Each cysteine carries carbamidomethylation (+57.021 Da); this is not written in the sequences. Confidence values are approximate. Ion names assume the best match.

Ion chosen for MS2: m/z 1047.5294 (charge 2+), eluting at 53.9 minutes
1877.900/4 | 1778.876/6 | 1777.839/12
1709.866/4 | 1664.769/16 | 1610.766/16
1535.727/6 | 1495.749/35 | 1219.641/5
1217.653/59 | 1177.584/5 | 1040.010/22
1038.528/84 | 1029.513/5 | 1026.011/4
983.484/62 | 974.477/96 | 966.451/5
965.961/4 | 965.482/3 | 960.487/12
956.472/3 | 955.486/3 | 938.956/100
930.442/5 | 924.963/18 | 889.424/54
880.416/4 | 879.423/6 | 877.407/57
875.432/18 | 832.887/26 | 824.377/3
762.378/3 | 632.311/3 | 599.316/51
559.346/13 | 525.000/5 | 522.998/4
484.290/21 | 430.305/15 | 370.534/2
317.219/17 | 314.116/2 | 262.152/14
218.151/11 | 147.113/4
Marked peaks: y1 +K 147.113, y2 +A 218.151, y3 +V 317.219, y4 +I 430.305, y5 +E 559.346, y11 1217.653, y13 +YD 1495.749, y14 +D 1610.766, y18(2+) 983.484, b5 484.290, b6 +D 599.316, b7 +Y 762.378, b8 +D 877.407, b14 1535.727, b15 +E 1664.769, b15(2+) 832.887, b16 +I 1777.839, b16(2+) 889.424, b17(2+) +V 938.956, b18(2+) +A 974.477, b15-17(2+) 824.377, b16-18(2+) 880.416, b17-17(2+) 930.442, b18-18(2+) 965.482, b18-17(2+) 965.961, p-18(2+) 1038.528
Top hit: KGQAVDYDGSRTQEEIVAK
Reliability: very high, 99%
Also possible: none
Chemical formula: C88H144N26O33
Error: +2.5 ppm
Bond coverage: 10 of 18
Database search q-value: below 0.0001
From protein: Protein disulfide-isomerase A4 (Pdia4, P08003)
Protein's organism: Mus musculus
Observed mass: 2093.044 Da

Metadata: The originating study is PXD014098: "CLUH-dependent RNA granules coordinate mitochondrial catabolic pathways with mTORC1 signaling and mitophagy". Sample species: Mus musculus. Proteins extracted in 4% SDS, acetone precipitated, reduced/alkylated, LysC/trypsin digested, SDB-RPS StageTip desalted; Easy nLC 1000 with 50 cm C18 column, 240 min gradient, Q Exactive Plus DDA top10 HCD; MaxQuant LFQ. Sample conditions: material: primary hepatocytes; genotype: liver-specific Cluh knockout. Peptides were produced with trypsin as the protease. The data were collected using HCD fragmentation.